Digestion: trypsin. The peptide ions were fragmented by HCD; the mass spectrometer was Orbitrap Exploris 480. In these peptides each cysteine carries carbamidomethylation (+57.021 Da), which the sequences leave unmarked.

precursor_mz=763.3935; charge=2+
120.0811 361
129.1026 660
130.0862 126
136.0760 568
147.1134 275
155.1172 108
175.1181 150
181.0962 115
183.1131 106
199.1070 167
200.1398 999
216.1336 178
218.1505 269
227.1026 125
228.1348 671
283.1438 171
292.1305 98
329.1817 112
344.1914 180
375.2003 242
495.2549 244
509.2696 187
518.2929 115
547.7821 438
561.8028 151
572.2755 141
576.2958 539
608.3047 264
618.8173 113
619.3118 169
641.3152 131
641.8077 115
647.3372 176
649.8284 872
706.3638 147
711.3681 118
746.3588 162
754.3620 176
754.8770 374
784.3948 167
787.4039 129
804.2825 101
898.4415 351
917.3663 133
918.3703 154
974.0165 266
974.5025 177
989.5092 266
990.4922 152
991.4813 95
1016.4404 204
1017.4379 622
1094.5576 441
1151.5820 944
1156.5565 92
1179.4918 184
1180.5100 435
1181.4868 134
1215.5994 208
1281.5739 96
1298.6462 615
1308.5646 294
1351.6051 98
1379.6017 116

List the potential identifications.
1. NLFGPVNHEELTR, probability 99%

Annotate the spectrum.
175.1181: y(1) +R
518.2929: y(4) +ELT
647.3372: y(5) +E
784.3948: y(6) +H
898.4415: y(7) +N
1094.5576: y(9) +PV
547.7821: y(9)++
1151.5820: y(10) +G
576.2958: y(10)++
1298.6462: y(11) +F
649.8284: y(11)++
706.3638: y(12)++ +L
228.1348: b(2) +NL
375.2003: b(3) +F
641.3152: y(11)-NH3++
990.4922: b(9)-H2O
200.1398: a(2)
754.8770: precursor-NH3++
120.0811: imm. F

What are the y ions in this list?
y1, y4, y5, y6, y7, y9, y10, y11 and y12.

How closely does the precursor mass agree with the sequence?
The deviation from the calculated m/z of 763.3915 is +2.6 ppm.

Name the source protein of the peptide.
Cyclin-dependent kinase inhibitor 1B (Cdkn1b, P46414), residues 31 to 43.